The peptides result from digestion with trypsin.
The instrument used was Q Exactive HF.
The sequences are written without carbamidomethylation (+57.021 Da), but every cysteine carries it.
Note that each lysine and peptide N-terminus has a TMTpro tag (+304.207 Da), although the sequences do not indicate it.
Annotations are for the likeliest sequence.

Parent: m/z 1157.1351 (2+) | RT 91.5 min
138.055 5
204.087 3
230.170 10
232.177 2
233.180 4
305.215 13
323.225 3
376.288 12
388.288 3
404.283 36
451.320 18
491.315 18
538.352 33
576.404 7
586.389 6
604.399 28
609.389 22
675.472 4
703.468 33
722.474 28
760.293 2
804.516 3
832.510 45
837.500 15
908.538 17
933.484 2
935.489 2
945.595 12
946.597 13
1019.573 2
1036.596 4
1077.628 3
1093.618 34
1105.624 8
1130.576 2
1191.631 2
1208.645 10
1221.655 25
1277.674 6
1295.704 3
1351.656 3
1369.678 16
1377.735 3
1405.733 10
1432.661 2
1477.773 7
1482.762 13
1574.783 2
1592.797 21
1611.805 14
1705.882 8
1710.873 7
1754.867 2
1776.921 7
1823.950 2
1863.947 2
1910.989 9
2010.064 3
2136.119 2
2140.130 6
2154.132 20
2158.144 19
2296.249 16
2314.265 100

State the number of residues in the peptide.
16 residues.

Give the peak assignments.
y1 (451.32); y2 (538.35); y3 (609.39); y4 (722.47); y5 (837.50); y6 (908.54); y7 (1036.60); y8 (1093.62); y9 (1208.65); b1 (404.28); b2 (491.32); b3 (604.40); b4 (703.47); b5 (832.51); b6 (945.60); b7 (1105.62); b9 (1277.67); b10 (1405.73); y7-NH3 (1019.57); y10-NH3 (1351.66); y12-H2O (1592.80); b3-H2O (586.39); b12-NH3 (1574.78); a1 (376.29); a3 (576.40); a4 (675.47); a5 (804.52); a7 (1077.63); a10 (1377.74); whole tag (305.22); b6 13C (946.60)

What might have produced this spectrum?
VSLVELCDGQADLASK [near certain]